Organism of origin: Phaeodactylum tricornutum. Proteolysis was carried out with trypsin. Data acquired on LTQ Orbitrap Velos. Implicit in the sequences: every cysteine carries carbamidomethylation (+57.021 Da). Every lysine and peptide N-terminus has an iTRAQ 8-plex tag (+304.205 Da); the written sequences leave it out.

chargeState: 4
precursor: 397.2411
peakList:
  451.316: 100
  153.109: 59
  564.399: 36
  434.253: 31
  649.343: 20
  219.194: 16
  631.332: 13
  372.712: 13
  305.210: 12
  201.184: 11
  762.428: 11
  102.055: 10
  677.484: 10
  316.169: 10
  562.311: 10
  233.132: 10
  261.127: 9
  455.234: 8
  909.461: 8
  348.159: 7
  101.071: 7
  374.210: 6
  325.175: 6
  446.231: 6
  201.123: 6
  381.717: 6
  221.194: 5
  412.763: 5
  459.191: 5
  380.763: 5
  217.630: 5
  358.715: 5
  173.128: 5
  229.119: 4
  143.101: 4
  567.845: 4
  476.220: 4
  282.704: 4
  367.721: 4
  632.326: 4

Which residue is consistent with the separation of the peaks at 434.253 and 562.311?
That is a gap of 128.058, so it matches glutamine (Q) (residue mass 128.059).

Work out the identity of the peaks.
immonium Q 101.07; immonium E 102.06; int. SI-CO 173.13; int. SI 201.12; int. IM[Oxidation]-CO 233.13; int. IM[Oxidation] 261.13; y2²⁺ 282.70; tag ion 305.21; int. SIM[Oxidation] 348.16; int. IM[Oxidation]L 374.21; y4-CH4SO²⁺ 380.76; y4²⁺ 412.76; b1 434.25; y1 451.32; b2 562.31; y2 564.40; y7-H2O²⁺ 567.85; b3-H2O 631.33; b3 649.34; y3 677.48; b4 762.43; b5 909.46

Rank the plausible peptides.
1. EQSIM[Oxidation]LLK: 0.99